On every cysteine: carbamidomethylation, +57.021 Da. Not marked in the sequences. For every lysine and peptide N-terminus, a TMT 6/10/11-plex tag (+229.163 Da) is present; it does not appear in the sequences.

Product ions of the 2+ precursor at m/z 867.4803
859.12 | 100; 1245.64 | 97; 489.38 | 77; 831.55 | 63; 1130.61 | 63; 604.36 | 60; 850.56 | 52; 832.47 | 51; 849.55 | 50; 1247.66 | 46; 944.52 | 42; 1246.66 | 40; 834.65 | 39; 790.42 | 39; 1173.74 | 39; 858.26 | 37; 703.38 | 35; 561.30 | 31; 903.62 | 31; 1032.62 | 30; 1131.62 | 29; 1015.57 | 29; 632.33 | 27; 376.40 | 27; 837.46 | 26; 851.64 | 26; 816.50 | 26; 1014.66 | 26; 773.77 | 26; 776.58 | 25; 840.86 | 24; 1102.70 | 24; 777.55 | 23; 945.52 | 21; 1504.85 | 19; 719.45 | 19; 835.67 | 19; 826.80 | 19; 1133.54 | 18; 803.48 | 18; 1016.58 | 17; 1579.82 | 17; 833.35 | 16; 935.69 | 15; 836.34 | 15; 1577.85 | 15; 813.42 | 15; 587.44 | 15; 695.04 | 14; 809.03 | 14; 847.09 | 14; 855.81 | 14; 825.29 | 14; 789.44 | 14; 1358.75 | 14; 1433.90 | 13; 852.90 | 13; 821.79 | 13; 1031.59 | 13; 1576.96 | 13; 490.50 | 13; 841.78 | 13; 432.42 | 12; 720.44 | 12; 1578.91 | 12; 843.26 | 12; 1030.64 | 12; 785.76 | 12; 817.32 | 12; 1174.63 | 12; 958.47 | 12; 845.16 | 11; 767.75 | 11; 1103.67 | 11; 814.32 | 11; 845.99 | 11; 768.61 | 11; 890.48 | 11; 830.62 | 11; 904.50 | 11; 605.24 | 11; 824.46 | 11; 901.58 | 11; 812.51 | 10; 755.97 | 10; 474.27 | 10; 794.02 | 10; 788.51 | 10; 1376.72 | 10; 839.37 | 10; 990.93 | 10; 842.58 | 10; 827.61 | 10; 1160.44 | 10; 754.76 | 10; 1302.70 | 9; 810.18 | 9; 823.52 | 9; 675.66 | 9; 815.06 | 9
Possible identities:
1. AMEAAQLADDLK, probability 99%
Modifications: only the fixed ones
Chemical formula: C69[13C]8H130N16[15N]2O24S
Backbone bonds with an ion: 11 of 11
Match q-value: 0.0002
Stretches of unproven order: none
Peak assignments:
376.40	y_1
489.38	y_2
604.36	y_3
719.45	y_4
790.42	y_5
903.62	y_6
1031.59	y_7
1102.70	y_8
1173.74	y_9
1302.70	y_10
1433.90	y_11
561.30	b_3
632.33	b_4
703.38	b_5
831.55	b_6
944.52	b_7
1015.57	b_8
1130.61	b_9
1245.64	b_10
1358.75	b_11
813.42	b_6-H2O
587.44	y_9 2+ or y_3-NH3
858.26	precursor-H2O 2+
490.50	y_2 iso1
605.24	y_3 iso1
904.50	y_6 iso1
945.52	b_7 iso1
1016.58	b_8 iso1
1103.67	y_8 iso1
1131.62	b_9 iso1
1174.63	y_9 iso1
1246.66	b_10 iso1

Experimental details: The material is from Homo sapiens. Conditions of this sample: material: GFP-trap pulldown from cultured cells; treatment: GFP-trap pull-down; method: TMT 10plex, high-pH fractionated, SPS-MS3, Proteome Discoverer result file. Enzyme used for proteolysis: trypsin. Peptide fragmentation: CID. MS2 resolution: low (0.5 m/z tolerance).